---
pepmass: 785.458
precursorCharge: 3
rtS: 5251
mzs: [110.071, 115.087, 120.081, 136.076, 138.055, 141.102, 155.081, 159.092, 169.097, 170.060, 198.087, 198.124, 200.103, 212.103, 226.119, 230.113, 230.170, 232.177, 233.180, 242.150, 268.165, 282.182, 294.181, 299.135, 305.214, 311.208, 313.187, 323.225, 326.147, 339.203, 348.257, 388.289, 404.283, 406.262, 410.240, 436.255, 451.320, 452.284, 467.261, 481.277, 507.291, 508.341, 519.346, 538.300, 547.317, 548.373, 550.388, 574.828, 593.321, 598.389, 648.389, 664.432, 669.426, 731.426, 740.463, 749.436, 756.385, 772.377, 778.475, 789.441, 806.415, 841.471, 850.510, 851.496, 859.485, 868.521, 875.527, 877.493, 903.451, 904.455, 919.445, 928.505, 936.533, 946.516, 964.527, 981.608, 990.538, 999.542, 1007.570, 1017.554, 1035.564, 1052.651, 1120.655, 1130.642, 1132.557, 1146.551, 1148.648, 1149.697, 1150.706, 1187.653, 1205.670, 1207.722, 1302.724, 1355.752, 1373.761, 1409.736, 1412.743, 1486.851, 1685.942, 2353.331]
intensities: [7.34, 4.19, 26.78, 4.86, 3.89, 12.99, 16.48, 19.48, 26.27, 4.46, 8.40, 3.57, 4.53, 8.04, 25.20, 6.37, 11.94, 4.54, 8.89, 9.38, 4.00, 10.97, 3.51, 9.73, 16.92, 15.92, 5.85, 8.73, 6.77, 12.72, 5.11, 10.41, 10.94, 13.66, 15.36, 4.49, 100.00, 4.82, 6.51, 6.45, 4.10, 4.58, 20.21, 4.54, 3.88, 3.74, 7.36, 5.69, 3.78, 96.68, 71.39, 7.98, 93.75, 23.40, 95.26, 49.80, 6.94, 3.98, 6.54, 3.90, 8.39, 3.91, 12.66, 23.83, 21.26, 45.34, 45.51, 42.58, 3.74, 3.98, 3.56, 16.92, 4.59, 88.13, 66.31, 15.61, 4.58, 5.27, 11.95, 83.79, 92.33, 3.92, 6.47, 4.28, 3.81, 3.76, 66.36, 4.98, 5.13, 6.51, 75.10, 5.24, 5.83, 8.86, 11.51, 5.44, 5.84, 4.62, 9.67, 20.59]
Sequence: (+304.21)-TLETQSALGPALQAAFK(+304.21) (confidence 99%)
Monoisotopic mass: 2353.3502 Da
Intensity explained: 79%
Bonds covered: 16 of 16
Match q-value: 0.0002
Taxon: Rattus norvegicus
Neutral mass: 2353.352 Da
What each peak is:
451.320: y(1)
598.389: y(2)
669.426: y(3)
740.463: y(4)
868.521: y(5)
981.608: y(6)
1052.651: y(7)
1149.697: y(8)
406.262: b(1)
519.346: b(2)
648.389: b(3)
749.436: b(4)
877.493: b(5)
964.527: b(6)
1035.564: b(7)
1148.648: b(8)
1205.670: b(9)
1302.724: b(10)
1373.761: b(11)
1486.851: b(12)
1685.942: b(14)
851.496: y(5)-NH3
731.426: b(4)-H2O
859.485: b(5)-H2O
946.516: b(6)-H2O
1017.554: b(7)-H2O
1130.642: b(8)-H2O
1187.653: b(9)-H2O
1355.752: b(11)-H2O
936.533: a(6)
1007.570: a(7)
1120.655: a(8)
141.102: internal PA-CO
155.081: internal GP
169.097: internal PA
200.103: internal QA
212.103: internal TQ-H2O
226.119: internal GPA
230.113: internal TQ
242.150: internal LQ
268.165: internal LGP
282.182: internal PAL
313.187: internal ALQ
339.203: internal ALGP
410.240: internal PALQ
481.277: internal PALQA
120.081: imm F
305.214: cleaved tag
1150.706: y(8) iso1

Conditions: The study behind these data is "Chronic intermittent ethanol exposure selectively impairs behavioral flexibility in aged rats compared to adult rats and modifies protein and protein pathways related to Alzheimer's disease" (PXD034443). The sample is from Rattus norvegicus. The proteins had been digested by trypsin. Instrument used: Q Exactive HF.